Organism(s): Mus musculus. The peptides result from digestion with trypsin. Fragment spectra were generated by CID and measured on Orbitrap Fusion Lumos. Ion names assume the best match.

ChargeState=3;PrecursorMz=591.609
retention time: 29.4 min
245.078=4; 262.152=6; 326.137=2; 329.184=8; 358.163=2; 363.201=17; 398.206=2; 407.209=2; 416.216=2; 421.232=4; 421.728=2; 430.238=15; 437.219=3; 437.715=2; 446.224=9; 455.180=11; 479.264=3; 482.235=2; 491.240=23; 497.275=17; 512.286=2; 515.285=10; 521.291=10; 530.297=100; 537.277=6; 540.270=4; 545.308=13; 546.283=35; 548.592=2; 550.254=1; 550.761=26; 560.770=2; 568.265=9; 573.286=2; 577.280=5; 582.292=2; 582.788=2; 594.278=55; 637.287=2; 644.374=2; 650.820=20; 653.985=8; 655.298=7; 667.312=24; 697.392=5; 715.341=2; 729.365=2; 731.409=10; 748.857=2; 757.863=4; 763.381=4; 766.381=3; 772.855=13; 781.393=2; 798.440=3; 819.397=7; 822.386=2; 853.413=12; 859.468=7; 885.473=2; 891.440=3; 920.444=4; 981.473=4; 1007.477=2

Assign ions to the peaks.
m/z 437.715: y7²⁺
m/z 550.761: y9²⁺
m/z 594.278: y10²⁺
m/z 650.820: y11²⁺
m/z 715.341: y12²⁺
m/z 772.855: y13²⁺
m/z 822.386: y14²⁺
m/z 548.592: y14³⁺
m/z 326.137: b3-H2O
m/z 455.180: b4-H2O
m/z 568.265: b5-H2O
m/z 655.298: b6-H2O
m/z 358.163: int(DEI)

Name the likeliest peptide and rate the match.
EVDEISPEDDQRANR [0.99]